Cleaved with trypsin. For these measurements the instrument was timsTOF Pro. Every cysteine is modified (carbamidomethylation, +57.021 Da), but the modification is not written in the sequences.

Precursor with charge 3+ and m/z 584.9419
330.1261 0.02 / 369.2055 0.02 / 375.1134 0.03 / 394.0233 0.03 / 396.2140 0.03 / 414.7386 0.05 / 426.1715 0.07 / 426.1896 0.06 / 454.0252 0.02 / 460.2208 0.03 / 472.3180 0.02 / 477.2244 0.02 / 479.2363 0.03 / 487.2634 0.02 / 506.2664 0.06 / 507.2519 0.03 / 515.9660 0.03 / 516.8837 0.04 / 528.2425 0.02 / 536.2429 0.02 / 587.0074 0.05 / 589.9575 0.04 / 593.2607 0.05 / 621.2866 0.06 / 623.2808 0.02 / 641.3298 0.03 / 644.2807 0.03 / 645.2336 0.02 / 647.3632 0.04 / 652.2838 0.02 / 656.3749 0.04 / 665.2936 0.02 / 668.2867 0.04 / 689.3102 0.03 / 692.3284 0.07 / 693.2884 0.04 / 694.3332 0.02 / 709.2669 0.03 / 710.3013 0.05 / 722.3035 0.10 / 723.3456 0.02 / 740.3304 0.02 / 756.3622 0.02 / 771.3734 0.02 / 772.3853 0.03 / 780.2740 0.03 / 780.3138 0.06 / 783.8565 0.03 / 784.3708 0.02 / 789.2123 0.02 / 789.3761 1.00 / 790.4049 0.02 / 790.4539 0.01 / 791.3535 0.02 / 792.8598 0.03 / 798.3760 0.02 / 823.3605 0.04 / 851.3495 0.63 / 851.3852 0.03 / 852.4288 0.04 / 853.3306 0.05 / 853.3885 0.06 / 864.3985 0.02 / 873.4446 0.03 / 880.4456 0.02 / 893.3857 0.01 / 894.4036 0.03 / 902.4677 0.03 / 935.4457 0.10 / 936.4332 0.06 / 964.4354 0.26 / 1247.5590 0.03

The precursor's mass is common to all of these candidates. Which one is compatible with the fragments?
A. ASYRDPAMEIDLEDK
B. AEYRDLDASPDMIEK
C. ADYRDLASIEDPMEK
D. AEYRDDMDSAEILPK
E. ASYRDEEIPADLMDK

Result: E, ASYRDEEIPADLMDK.

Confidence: 0.99
Assignments:
mz,ion
506.2664,y4
507.2519,y9-H2O(2+)
593.2607,b5
621.2866,y5
692.3284,y6
722.3035,b6
771.3734,y7-H2O
789.3761,y7
823.3605,a7
851.3495,b7
902.4677,y8
936.4332,a8
964.4354,b8
1247.5590,b11